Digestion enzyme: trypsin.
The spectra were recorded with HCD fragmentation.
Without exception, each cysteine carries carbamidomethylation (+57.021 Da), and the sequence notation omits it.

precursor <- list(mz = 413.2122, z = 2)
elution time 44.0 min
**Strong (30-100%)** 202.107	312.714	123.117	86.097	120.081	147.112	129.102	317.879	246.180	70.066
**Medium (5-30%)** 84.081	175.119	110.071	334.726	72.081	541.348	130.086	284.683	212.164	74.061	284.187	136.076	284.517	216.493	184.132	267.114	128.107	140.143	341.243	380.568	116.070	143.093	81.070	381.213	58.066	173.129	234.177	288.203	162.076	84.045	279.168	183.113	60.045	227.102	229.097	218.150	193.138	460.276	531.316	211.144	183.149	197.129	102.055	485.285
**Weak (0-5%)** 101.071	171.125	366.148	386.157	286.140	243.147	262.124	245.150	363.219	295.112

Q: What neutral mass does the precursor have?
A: (m/z − 1.00728) × 2 = 824.410 Da.

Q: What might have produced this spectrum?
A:
1) M[Oxidation]FAVDVK [probable, 95%]

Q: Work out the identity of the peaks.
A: 147.112 y1 +K, 246.180 y2 +V, 460.276 y4 +VD, 531.316 y5 +A, 295.112 b2 +M[Oxidation]F, 366.148 b3 +A, 129.102 y1-18, 130.086 y1-17, 267.114 a2, 381.213 p-64^2, 72.081 immonium V, 84.081 immonium K-17, 120.081 immonium F

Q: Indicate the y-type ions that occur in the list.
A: y1, y2, y4 and y5.